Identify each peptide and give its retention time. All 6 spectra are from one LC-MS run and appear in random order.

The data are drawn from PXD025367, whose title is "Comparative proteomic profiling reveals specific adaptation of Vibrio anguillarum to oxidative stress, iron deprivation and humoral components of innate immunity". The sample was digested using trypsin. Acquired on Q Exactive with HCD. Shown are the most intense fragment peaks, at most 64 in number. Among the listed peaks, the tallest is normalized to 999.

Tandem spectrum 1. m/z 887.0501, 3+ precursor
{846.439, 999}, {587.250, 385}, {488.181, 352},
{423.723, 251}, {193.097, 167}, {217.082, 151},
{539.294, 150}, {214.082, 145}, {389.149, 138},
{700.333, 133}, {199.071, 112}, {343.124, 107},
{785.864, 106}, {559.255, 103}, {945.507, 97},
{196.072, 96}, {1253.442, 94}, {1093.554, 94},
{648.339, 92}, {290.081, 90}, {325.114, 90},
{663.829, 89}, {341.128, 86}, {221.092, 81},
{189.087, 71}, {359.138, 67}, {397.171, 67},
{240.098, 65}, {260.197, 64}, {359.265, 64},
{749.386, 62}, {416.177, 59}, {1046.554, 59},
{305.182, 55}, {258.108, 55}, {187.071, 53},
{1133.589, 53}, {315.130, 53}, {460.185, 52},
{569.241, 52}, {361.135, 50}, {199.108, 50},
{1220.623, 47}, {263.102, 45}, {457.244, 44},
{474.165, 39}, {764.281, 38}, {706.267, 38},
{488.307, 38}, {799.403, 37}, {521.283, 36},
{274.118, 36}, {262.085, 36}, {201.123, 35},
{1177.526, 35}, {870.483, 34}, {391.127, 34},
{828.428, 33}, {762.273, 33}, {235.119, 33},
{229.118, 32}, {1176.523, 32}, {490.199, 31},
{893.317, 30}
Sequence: SSEMDC[Carbamidomethyl]NDKGEWSSTVPTC[Carbamidomethyl]EVIK
Estimated probability: 95%
Not ruled out: none found
Identified fragments:
{846.439, 999} y7+, {587.250, 385} int. PTC[Carbamidomethyl]EV, {488.181, 352} int. PTC[Carbamidomethyl]E,
{423.723, 251} y7++, {193.097, 167} ?, {217.082, 151} ?,
{539.294, 150} ?, {214.082, 145} ?, {389.149, 138} int. C[Carbamidomethyl]EV,
{700.333, 133} int. PTC[Carbamidomethyl]EVI, {199.071, 112} ?, {343.124, 107} ?,
{785.864, 106} ?, {559.255, 103} ?, {945.507, 97} y8+,
{196.072, 96} ?, {1253.442, 94} b11+, {1093.554, 94} ?,
{648.339, 92} y5+, {290.081, 90} ?, {325.114, 90} ?,
{663.829, 89} ?, {341.128, 86} int. PTC[Carbamidomethyl]-H2O, {221.092, 81} ?,
{189.087, 71} ?, {359.138, 67} int. PTC[Carbamidomethyl], {397.171, 67} ?,
{240.098, 65} ?, {260.197, 64} y2+, {359.265, 64} y3+,
{749.386, 62} y6+, {416.177, 59} ?, {1046.554, 59} y9+,
{305.182, 55} ?, {258.108, 55} ?, {187.071, 53} ?,
{1133.589, 53} y10+, {315.130, 53} ?, {460.185, 52} int. GEWS,
{569.241, 52} ?, {361.135, 50} ?, {199.108, 50} ?,
{1220.623, 47} y11+, {263.102, 45} ?, {457.244, 44} ?,
{474.165, 39} ?, {764.281, 38} ?, {706.267, 38} ?,
{488.307, 38} y4+, {799.403, 37} ?, {521.283, 36} ?,
{274.118, 36} ?, {262.085, 36} ?, {201.123, 35} ?,
{1177.526, 35} ?, {870.483, 34} ?, {391.127, 34} int. TC[Carbamidomethyl]E,
{828.428, 33} y7-H2O+, {762.273, 33} ?, {235.119, 33} ?,
{229.118, 32} ?, {1176.523, 32} ?, {490.199, 31} int. TC[Carbamidomethyl]EV,
{893.317, 30} ?
Retention time: 23.9 min

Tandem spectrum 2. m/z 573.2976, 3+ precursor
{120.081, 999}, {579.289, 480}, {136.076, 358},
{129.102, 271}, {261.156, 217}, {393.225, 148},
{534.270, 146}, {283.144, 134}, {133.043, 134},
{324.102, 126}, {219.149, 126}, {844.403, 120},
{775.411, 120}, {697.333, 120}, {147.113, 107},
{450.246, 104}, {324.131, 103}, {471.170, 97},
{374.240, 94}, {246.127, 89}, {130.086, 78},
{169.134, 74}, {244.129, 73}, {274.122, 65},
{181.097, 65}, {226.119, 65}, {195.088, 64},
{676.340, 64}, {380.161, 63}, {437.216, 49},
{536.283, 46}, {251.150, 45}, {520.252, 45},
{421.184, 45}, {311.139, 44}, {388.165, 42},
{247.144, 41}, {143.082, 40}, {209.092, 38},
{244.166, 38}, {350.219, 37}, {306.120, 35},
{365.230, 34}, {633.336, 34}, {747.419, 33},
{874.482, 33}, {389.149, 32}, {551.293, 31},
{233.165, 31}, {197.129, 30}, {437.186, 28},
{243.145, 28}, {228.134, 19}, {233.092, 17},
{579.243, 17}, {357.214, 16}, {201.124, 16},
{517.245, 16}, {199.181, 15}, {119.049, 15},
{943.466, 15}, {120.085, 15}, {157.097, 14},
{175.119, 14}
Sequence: [Carbamyl]-VLHGEPVVFYC[Carbamidomethyl]LNK
Estimated probability: 90%
Not ruled out: none found
Identified fragments:
{120.081, 999} imm F, {579.289, 480} b5+, {136.076, 358} imm Y,
{129.102, 271} y1-H2O+, {261.156, 217} y2+, {393.225, 148} b3+,
{534.270, 146} y4+, {283.144, 134} int. FY-CO, {133.043, 134} imm C(cam),
{324.102, 126} int. YC[Carbamidomethyl], {219.149, 126} int. VF-CO, {844.403, 120} y6+,
{775.411, 120} b7+, {697.333, 120} y5+, {147.113, 107} y1+,
{450.246, 104} b4+, {324.131, 103} int. HGE, {471.170, 97} int. FYC[Carbamidomethyl],
{374.240, 94} y3+, {246.127, 89} int. C[Carbamidomethyl]L-CO, {130.086, 78} y1-NH3+,
{169.134, 74} int. PV-CO, {244.129, 73} y2-NH3+, {274.122, 65} int. C[Carbamidomethyl]L,
{181.097, 65} ?, {226.119, 65} ?, {195.088, 64} int. HG,
{676.340, 64} b6+, {380.161, 63} ?, {437.216, 49} int. LHGE,
{536.283, 46} ?, {251.150, 45} int. LH, {520.252, 45} ?,
{421.184, 45} int. HGEP, {311.139, 44} int. FY, {388.165, 42} int. C[Carbamidomethyl]LN,
{247.144, 41} int. VF, {143.082, 40} b1+, {209.092, 38} ?,
{244.166, 38} ?, {350.219, 37} ?, {306.120, 35} int. HGE-H2O,
{365.230, 34} a3+, {633.336, 34} ?, {747.419, 33} a7+,
{874.482, 33} b8+, {389.149, 32} ?, {551.293, 31} a5+,
{233.165, 31} ?, {197.129, 30} int. PV, {437.186, 28} int. YC[Carbamidomethyl]L,
{243.145, 28} y2-H2O+, {228.134, 19} int. LN, {233.092, 17} ?,
{579.243, 17} ?, {357.214, 16} y3-NH3+, {201.124, 16} ?,
{517.245, 16} y4-NH3+, {199.181, 15} ?, {119.049, 15} ?,
{943.466, 15} y7+, {120.085, 15} ?, {157.097, 14} ?,
{175.119, 14} ?
Retention time: 41.9 min

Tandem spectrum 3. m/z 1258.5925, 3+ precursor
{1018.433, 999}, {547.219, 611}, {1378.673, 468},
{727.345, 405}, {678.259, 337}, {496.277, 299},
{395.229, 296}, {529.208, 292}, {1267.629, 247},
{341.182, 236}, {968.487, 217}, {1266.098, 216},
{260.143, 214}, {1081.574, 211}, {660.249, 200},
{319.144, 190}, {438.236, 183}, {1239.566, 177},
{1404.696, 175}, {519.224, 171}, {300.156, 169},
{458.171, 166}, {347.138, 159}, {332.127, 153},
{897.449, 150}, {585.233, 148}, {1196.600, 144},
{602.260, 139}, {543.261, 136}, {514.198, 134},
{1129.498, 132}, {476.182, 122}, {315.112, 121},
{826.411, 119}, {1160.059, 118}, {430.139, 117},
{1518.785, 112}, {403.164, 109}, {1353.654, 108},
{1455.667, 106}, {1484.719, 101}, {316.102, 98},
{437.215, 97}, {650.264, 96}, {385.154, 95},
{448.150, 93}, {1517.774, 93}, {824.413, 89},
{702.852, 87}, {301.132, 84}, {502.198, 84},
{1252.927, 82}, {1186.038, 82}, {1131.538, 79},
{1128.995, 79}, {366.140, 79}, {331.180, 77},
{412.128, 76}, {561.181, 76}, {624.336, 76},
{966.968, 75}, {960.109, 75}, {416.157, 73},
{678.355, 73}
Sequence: GSCVEAMKPDPKPDGLSEHYDIHADIAAVCQTFTK
Estimated probability: 99%
Not ruled out: none found
Identified fragments:
{1018.433, 999} b10+, {547.219, 611} b6+, {1378.673, 468} y25++,
{727.345, 405} y6+, {678.259, 337} b7+, {496.277, 299} y4+,
{395.229, 296} y3+, {529.208, 292} b6-H2O+, {1267.629, 247} y12+,
{341.182, 236} int. KPD, {968.487, 217} y9+, {1266.098, 216} y23++,
{260.143, 214} int. MK, {1081.574, 211} y10+, {660.249, 200} b7-H2O+,
{319.144, 190} a4+, {438.236, 183} int. KPDP, {1239.566, 177} ?,
{1404.696, 175} y13+, {519.224, 171} a6+, {300.156, 169} int. VEA,
{458.171, 166} b5-H2O+, {347.138, 159} b4+, {332.127, 153} int. CVE,
{897.449, 150} y8+, {585.233, 148} ?, {1196.600, 144} y11+,
{602.260, 139} ?, {543.261, 136} ?, {514.198, 134} ?,
{1129.498, 132} b21++ isotope, {476.182, 122} b5+, {315.112, 121} ?,
{826.411, 119} y7+, {1160.059, 118} y21++, {430.139, 117} ?,
{1518.785, 112} y14+ isotope, {403.164, 109} int. CVEA, {1353.654, 108} ?,
{1455.667, 106} b14+, {1484.719, 101} y27++, {316.102, 98} ?,
{437.215, 97} int. DIHA, {650.264, 96} a7+, {385.154, 95} ?,
{448.150, 93} ?, {1517.774, 93} y14+, {824.413, 89} ?,
{702.852, 87} y13++, {301.132, 84} int. HY, {502.198, 84} ?,
{1252.927, 82} parent-NH3+++, {1186.038, 82} ?, {1131.538, 79} y20++,
{1128.995, 79} b21++, {366.140, 79} ?, {331.180, 77} int. AMK,
{412.128, 76} ?, {561.181, 76} ?, {624.336, 76} y5+,
{966.968, 75} y17++, {960.109, 75} ?, {416.157, 73} int. HYD,
{678.355, 73} ?
Retention time: 36.0 min

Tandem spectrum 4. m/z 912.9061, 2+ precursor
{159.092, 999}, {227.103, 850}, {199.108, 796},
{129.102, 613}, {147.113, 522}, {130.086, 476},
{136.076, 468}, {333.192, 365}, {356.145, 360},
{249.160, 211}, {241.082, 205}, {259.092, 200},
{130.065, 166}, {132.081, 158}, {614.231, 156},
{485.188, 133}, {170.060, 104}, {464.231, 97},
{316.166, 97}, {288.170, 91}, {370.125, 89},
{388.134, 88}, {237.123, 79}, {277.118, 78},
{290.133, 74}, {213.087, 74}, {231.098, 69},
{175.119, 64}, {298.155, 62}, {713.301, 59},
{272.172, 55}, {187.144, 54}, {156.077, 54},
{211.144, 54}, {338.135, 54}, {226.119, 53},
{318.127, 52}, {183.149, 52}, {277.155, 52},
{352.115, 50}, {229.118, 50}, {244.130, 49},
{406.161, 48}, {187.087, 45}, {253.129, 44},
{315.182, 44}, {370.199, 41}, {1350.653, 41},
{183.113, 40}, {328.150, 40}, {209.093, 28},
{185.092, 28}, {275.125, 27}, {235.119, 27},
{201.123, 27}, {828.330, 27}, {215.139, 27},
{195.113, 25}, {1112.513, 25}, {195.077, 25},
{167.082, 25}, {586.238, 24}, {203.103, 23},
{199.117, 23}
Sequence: PEEEEVDKEFEMWK
Estimated probability: 99%
Not ruled out: none found
Identified fragments:
{159.092, 999} imm W, {227.103, 850} b2+, {199.108, 796} a2+,
{129.102, 613} y1-H2O+, {147.113, 522} y1+, {130.086, 476} y1-NH3+,
{136.076, 468} ?, {333.192, 365} y2+, {356.145, 360} b3+,
{249.160, 211} ?, {241.082, 205} int. EE-H2O, {259.092, 200} int. EE,
{130.065, 166} ?, {132.081, 158} ?, {614.231, 156} b5+,
{485.188, 133} b4+, {170.060, 104} ?, {464.231, 97} y3+,
{316.166, 97} y2-NH3+, {288.170, 91} ?, {370.125, 89} int. EEE-H2O,
{388.134, 88} int. EEE, {237.123, 79} ?, {277.118, 78} int. EF,
{290.133, 74} int. MW-CO, {213.087, 74} ?, {231.098, 69} int. EE-CO,
{175.119, 64} ?, {298.155, 62} ?, {713.301, 59} b6+,
{272.172, 55} ?, {187.144, 54} ?, {156.077, 54} ?,
{211.144, 54} ?, {338.135, 54} b3-H2O+, {226.119, 53} ?,
{318.127, 52} int. MW, {183.149, 52} ?, {277.155, 52} ?,
{352.115, 50} ?, {229.118, 50} int. EV, {244.130, 49} int. DK,
{406.161, 48} int. EFE, {187.087, 45} ?, {253.129, 44} ?,
{315.182, 44} y2-H2O+, {370.199, 41} ?, {1350.653, 41} ?,
{183.113, 40} ?, {328.150, 40} a3+, {209.093, 28} b2-H2O+,
{185.092, 28} ?, {275.125, 27} ?, {235.119, 27} ?,
{201.123, 27} int. EV-CO, {828.330, 27} b7+, {215.139, 27} ?,
{195.113, 25} ?, {1112.513, 25} y8+, {195.077, 25} ?,
{167.082, 25} ?, {586.238, 24} a5+, {203.103, 23} ?,
{199.117, 23} ?
Retention time: 27.7 min

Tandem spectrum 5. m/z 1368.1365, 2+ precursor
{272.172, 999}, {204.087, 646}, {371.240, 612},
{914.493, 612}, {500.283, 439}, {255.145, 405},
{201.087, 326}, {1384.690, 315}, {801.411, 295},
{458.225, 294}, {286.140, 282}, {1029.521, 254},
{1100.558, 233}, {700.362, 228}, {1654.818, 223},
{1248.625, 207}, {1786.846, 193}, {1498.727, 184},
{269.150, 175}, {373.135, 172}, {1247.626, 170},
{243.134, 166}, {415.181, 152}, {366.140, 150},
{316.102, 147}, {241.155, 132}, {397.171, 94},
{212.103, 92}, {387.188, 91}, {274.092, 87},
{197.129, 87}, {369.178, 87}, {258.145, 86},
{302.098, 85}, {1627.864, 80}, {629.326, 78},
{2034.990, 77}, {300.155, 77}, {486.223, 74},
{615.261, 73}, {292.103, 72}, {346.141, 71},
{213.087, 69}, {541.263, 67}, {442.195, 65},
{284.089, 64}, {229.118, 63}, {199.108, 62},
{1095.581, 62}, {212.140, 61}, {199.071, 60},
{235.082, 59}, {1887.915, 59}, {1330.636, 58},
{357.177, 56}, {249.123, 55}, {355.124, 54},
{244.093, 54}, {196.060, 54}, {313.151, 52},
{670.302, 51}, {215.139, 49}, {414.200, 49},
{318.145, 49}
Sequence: AEN[Deamidated]GLESFTMGVNHFADLTAEEVPR
Estimated probability: 95%
Not ruled out: none found
Identified fragments:
{272.172, 999} y2+, {204.087, 646} ?, {371.240, 612} y3+,
{914.493, 612} y8+, {500.283, 439} y4+, {255.145, 405} y2-NH3+,
{201.087, 326} b2+, {1384.690, 315} y12+, {801.411, 295} y7+,
{458.225, 294} a5+, {286.140, 282} int. N[Deamidated]GL, {1029.521, 254} y9+,
{1100.558, 233} y10+, {700.362, 228} y6+, {1654.818, 223} y15+,
{1248.625, 207} y11+ isotope, {1786.846, 193} ?, {1498.727, 184} y13+,
{269.150, 175} ?, {373.135, 172} b4+, {1247.626, 170} y11+,
{243.134, 166} int. LE, {415.181, 152} int. EN[Deamidated]GL, {366.140, 150} ?,
{316.102, 147} ?, {241.155, 132} ?, {397.171, 94} ?,
{212.103, 92} ?, {387.188, 91} int. GLES, {274.092, 87} ?,
{197.129, 87} int. VP, {369.178, 87} ?, {258.145, 86} ?,
{302.098, 85} int. EN[Deamidated]G, {1627.864, 80} ?, {629.326, 78} y5+,
{2034.990, 77} ?, {300.155, 77} int. GLE, {486.223, 74} b5+,
{615.261, 73} b6+, {292.103, 72} ?, {346.141, 71} ?,
{213.087, 69} ?, {541.263, 67} ?, {442.195, 65} ?,
{284.089, 64} int. EN[Deamidated]G-H2O, {229.118, 63} int. DL, {199.108, 62} ?,
{1095.581, 62} ?, {212.140, 61} ?, {199.071, 60} ?,
{235.082, 59} ?, {1887.915, 59} ?, {1330.636, 58} ?,
{357.177, 56} ?, {249.123, 55} int. FT, {355.124, 54} b4-H2O+,
{244.093, 54} ?, {196.060, 54} ?, {313.151, 52} ?,
{670.302, 51} ?, {215.139, 49} int. LT, {414.200, 49} ?,
{318.145, 49} ?
Retention time: 48.7 min

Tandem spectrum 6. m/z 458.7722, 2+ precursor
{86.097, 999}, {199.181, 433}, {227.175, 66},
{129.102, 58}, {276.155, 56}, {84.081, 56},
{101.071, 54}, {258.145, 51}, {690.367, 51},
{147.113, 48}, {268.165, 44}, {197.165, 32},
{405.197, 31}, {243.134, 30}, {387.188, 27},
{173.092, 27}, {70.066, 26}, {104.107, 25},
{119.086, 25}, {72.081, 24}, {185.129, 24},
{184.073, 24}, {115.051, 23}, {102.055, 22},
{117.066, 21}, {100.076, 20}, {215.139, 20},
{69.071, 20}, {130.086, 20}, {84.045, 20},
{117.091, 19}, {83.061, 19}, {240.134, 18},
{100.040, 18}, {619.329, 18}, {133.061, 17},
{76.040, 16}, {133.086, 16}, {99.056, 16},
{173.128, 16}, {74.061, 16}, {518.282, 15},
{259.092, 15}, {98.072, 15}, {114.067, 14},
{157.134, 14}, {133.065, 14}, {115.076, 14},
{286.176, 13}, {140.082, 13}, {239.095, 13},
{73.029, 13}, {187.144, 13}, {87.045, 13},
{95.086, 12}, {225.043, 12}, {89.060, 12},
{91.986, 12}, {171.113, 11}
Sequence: LIATIEEK
Estimated probability: 95%
Not ruled out: none found
Identified fragments:
{86.097, 999} imm L/I, {199.181, 433} a2+, {227.175, 66} b2+,
{129.102, 58} y1-H2O+, {276.155, 56} y2+, {84.081, 56} imm K-NH3,
{101.071, 54} ?, {258.145, 51} y2-H2O+, {690.367, 51} y6+,
{147.113, 48} y1+, {268.165, 44} int. IAT-H2O, {197.165, 32} ?,
{405.197, 31} y3+, {243.134, 30} int. IE, {387.188, 27} y3-H2O+,
{173.092, 27} int. AT, {70.066, 26} ?, {104.107, 25} ?,
{119.086, 25} ?, {72.081, 24} ?, {185.129, 24} int. IA,
{184.073, 24} ?, {115.051, 23} ?, {102.055, 22} imm E,
{117.066, 21} ?, {100.076, 20} ?, {215.139, 20} int. TI,
{69.071, 20} ?, {130.086, 20} y1-NH3+, {84.045, 20} imm E-H2O,
{117.091, 19} ?, {83.061, 19} ?, {240.134, 18} ?,
{100.040, 18} ?, {619.329, 18} y5+, {133.061, 17} ?,
{76.040, 16} ?, {133.086, 16} ?, {99.056, 16} ?,
{173.128, 16} ?, {74.061, 16} imm T, {518.282, 15} y4+,
{259.092, 15} int. EE, {98.072, 15} ?, {114.067, 14} ?,
{157.134, 14} int. IA-CO, {133.065, 14} ?, {115.076, 14} ?,
{286.176, 13} int. IAT, {140.082, 13} ?, {239.095, 13} ?,
{73.029, 13} ?, {187.144, 13} int. TI-CO, {87.045, 13} ?,
{95.086, 12} ?, {225.043, 12} ?, {89.060, 12} ?,
{91.986, 12} ?, {171.113, 11} ?
Retention time: 83.1 min